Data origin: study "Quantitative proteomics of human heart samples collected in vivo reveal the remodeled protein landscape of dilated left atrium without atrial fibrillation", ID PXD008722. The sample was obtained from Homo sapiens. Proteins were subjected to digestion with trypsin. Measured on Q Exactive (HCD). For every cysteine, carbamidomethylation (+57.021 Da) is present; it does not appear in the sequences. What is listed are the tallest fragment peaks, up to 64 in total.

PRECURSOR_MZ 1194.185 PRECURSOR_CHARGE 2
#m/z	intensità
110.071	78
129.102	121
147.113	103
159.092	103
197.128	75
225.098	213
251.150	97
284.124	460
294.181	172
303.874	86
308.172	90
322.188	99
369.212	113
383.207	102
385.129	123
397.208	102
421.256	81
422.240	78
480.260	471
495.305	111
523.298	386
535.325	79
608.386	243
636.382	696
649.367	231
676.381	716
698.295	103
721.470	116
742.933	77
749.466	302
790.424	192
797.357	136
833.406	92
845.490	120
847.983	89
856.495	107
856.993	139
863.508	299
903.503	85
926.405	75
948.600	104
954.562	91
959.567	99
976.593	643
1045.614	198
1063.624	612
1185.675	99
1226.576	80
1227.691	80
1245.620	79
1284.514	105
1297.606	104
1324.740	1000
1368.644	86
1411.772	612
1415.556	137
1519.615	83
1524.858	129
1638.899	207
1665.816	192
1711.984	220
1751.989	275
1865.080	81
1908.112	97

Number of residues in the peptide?
Residue count: 21.

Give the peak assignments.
{"147.113": "y1 +K", "294.181": "y2 +F", "480.260": "y3 +W", "676.381": "y5 +PV", "790.424": "y6 +N", "903.503": "y7 +L", "1227.691": "y10 +PLN", "1324.740": "y11 +P", "1411.772": "y12 +S", "1524.858": "y13 +I", "1638.899": "y14 +N", "1751.989": "y15 +L", "1865.080": "y16 +I", "523.298": "b5", "636.382": "b6 +I", "749.466": "b7 +L", "863.508": "b8 +N", "976.593": "b9 +I", "1063.624": "b10 +S", "742.933": "b14^2", "1711.984": "b16 +LN", "856.495": "b16^2", "1908.112": "b18 +PV", "954.562": "b18^2", "129.102": "y1-H2O", "369.212": "b4-NH3", "959.567": "b9-NH3", "1045.614": "b10-H2O", "847.983": "b16-NH3^2", "495.305": "a5", "608.386": "a6", "721.470": "a7", "948.600": "a9", "1185.675": "precursor-NH3^2", "197.128": "int PV", "251.150": "int HI", "308.172": "int VAH", "322.188": "int AHI", "383.207": "int PVW", "421.256": "int VAHI", "422.240": "int PPLN", "535.325": "int PPLNL", "649.367": "int PPLNLN", "110.071": "Imm-H", "159.092": "Imm-W", "856.993": "b16^2 13C"}

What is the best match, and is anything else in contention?
SKVAHILNISPPLNLNPVWFK
ID confidence: 98%

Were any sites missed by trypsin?
Missed cleavage count: 1; located after K2.

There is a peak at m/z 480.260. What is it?
The ion y3 gives the peak at m/z 480.260; it corresponds to the last 3 residues (WFK), charge 1+.

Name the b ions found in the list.
b5, b6, b7, b8, b9, b10, b14, b16 and b18.

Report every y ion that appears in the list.
y1, y2, y3, y5, y6, y7, y10, y11, y12, y13, y14, y15 and y16.